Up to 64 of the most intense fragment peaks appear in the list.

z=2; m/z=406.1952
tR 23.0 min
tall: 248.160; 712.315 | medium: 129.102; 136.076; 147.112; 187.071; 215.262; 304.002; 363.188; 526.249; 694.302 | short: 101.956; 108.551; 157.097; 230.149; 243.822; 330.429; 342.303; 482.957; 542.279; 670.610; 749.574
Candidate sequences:
  VGEYDTK | 99%
Molecular formula: C35H54N8O14 | Calculated monoisotopic mass: 810.3759 Da | Mass error: -0.1 ppm | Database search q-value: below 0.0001 | Source protein: DNA-binding protein HU (hup, A0AAI8QHU3) | Measured neutral mass: 810.376 Da | Stretches of unproven order: none
Explained peaks: 147.11 is y1; 248.16 is y2; 363.19 is y3; 526.25 is y4; 712.32 is y6; 157.10 is b2; 230.15 is y2-H2O; 694.30 is y6-H2O; 129.10 is a2; 187.07 is int GE; 136.08 is immonium Y

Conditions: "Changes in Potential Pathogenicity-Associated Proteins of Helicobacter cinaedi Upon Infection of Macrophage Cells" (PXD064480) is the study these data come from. The sample analysed here came from Helicobacter cinaedi CCUG 18818 = ATCC BAA-847. Experimental condition: strain: ATCC BAA-847. The protein sample was treated with trypsin for digestion. These spectra were measured on Q Exactive HF.